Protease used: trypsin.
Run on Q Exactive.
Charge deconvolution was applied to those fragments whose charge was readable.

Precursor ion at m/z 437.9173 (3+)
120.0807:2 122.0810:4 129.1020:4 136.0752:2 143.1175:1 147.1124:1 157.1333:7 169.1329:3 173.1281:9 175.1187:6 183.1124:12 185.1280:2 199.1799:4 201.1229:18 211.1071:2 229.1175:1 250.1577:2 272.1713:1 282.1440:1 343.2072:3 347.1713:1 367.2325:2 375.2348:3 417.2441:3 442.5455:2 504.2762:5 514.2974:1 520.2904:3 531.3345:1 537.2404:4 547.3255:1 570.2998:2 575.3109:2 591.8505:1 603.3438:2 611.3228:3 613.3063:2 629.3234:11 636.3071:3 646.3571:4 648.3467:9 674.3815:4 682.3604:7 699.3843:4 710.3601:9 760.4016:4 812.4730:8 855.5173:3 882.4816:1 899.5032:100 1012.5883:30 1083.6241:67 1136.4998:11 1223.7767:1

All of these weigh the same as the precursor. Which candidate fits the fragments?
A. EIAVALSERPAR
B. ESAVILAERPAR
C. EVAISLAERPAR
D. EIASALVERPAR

Which one? C, EVAISLAERPAR.

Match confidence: 99%
Identified fragments:
y1 175.1187
y3 343.2072
y4++ 250.1577
y6 699.3843
y7 812.4730
y8 899.5032
y9 1012.5883
y10 1083.6241
y11++ 591.8505
b2 229.1175
y5-NH3 611.3228
y6-NH3 682.3604
y8-NH3 882.4816
b2-H2O 211.1071
b3-H2O 282.1440
a2 201.1229
internal AI-CO 157.1333
internal AI 185.1280